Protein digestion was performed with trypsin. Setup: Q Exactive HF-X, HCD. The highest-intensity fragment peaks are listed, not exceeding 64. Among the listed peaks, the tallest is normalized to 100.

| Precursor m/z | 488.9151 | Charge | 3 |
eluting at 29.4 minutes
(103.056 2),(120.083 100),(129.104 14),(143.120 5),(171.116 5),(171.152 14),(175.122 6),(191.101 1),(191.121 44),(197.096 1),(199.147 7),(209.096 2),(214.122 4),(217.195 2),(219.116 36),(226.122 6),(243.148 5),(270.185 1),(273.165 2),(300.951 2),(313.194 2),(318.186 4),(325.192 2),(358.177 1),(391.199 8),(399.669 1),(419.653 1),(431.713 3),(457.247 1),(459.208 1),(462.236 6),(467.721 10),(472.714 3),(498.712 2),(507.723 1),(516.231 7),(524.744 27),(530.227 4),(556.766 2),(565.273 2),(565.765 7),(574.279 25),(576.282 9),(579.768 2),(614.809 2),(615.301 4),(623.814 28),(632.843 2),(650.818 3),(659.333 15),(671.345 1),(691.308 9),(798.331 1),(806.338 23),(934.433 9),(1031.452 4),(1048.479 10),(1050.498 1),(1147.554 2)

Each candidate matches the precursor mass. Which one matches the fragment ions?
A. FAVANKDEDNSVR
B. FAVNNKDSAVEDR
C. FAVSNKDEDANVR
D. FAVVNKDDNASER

Answer: D, FAVVNKDDNASER. Matches (b and y ions) = 7 for A, 7 for B, 7 for C and 16 for D.

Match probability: 99%
Fragment annotation: imm(F) 120.083, internal AV-CO 143.120, internal AV 171.116, internal VV-CO 171.152, y1 175.122, a2 191.121, internal VV 199.147, internal VN 214.122, b2 219.116, internal NK 243.148, internal AVV 270.185, internal VVN 313.194, b3 318.186, internal NKD 358.177, y3 391.199, internal VNKD 457.247, y8-NH3++ 459.208, y4 462.236, y8++ 467.721, y9-NH3++ 516.231, y9++ 524.744, y10-H2O++ 565.273, y10-NH3++ 565.765, y10++ 574.279, y5 576.282, y11-H2O++ 614.809, y11-NH3++ 615.301, y11++ 623.814, y12-NH3++ 650.818, y12++ 659.333, y6 691.308, y7 806.338, y8 934.433, y9-NH3 1031.452, y9 1048.479, y10 1147.554